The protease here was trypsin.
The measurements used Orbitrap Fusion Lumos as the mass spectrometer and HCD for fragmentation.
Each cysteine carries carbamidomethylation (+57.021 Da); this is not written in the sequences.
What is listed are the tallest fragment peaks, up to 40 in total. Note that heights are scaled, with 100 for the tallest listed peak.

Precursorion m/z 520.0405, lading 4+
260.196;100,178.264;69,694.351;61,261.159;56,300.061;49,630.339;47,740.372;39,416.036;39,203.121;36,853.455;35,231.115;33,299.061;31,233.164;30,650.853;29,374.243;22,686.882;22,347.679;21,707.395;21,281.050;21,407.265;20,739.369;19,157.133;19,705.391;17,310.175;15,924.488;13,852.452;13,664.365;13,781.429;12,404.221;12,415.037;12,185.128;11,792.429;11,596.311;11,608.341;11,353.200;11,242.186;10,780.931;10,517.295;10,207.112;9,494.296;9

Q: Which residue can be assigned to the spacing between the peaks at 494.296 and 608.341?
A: The spacing comes out at 114.045. That corresponds to asparagine (N), residue mass 114.043.

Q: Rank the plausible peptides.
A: KTSLSFLNRPDLPNLAYK [near certain]

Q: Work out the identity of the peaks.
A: 310.18 = y2, 353.20 = y6(2+), 494.30 = y4, 517.30 = b5, 608.34 = y5, 630.34 = b11(2+), 650.85 = y11(2+), 664.37 = b6, 686.88 = b12(2+), 705.39 = y6, 707.40 = y12(2+), 780.93 = y13(2+), 781.43 = y13(2+) 13C, 792.43 = b14(2+)

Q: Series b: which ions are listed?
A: b5, b6, b11, b12 and b14.

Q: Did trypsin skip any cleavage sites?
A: Cleavage did not occur after K1; the total is 1.